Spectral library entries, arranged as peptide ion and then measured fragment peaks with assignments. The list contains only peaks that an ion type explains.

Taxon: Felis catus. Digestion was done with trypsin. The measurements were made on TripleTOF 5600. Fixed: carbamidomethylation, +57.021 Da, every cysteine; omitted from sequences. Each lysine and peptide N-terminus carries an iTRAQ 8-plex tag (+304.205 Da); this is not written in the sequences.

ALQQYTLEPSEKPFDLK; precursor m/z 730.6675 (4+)
136.076;44.7 = imm. Y
305.209;12.9 = cleaved tag
360.155;13.9 = internal PFD
376.246;100.0 = b(1)
451.315;25.7 = y(1)
461.343;16.0 = a(2)
489.330;57.5 = b(2)
562.345;10.4 = internal EK
564.409;18.7 = y(2)
617.391;54.4 = b(3)
717.447;7.9 = a(4)
745.445;75.7 = b(4)
826.491;9.2 = y(4)
908.511;18.6 = b(5)
923.539;36.8 = y(5)
991.551;25.1 = b(6)-H2O
1009.559;15.4 = b(6)
Reliability: 99%

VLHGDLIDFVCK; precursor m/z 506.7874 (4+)
110.072;80.5 = imm. H
305.211;62.2 = cleaved tag
404.278;100.0 = b(1)
451.316;99.2 = y(1)
470.285;58.6 = b(6)++
517.362;96.3 = b(2)
611.346;87.9 = y(2)
626.425;27.6 = a(3)
826.484;93.3 = b(5)
939.542;25.6 = b(6)
1167.665;91.9 = b(8)
Reliability: 99%

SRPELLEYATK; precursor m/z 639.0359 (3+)
136.075;83.4 = imm. Y
305.214;43.5 = cleaved tag
451.318;100.0 = y(1)
552.358;25.4 = y(2)
565.332;31.1 = b(7)++
623.401;14.8 = y(3)
682.377;16.2 = b(9)++
757.423;13.4 = b(4)-NH3
774.433;40.3 = b(4)
887.519;14.1 = b(5)
972.614;12.2 = a(6)
1000.613;21.2 = b(6)
1112.632;13.8 = b(7)-NH3
1129.663;21.9 = b(7)
1292.702;18.5 = b(8)
1915.098;22.1 = precursor
Reliability: 99%

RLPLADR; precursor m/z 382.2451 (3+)
112.087;35.5 = imm. R-NH3
175.120;92.0 = y(1)
361.187;15.6 = y(3)
474.267;12.1 = y(4)
557.371;24.0 = b(2)-NH3
571.325;100.0 = y(5)
574.398;18.4 = b(2)
756.544;35.9 = a(4)
784.535;15.6 = b(4)
Reliability: 90%

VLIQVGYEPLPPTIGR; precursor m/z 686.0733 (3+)
136.075;58.1 = imm. Y
158.095;11.8 = y(1)-NH3
175.122;21.9 = y(1)
193.099;18.3 = internal GY-CO
221.093;10.3 = internal GY
232.143;10.9 = y(2)
242.152;9.1 = internal IQ
272.168;9.4 = y(5)++
404.277;100.0 = b(1)
489.375;10.9 = a(2)
517.358;98.3 = b(2)
526.296;9.1 = y(5)-NH3
543.328;30.2 = y(5)
623.354;22.1 = y(6)-NH3
630.448;44.9 = b(3)
640.378;77.4 = y(6)
758.511;58.7 = b(4)
850.528;65.3 = y(8)
914.601;23.8 = b(6)
979.573;11.2 = y(9)
1298.715;10.3 = y(12)
Reliability: 99%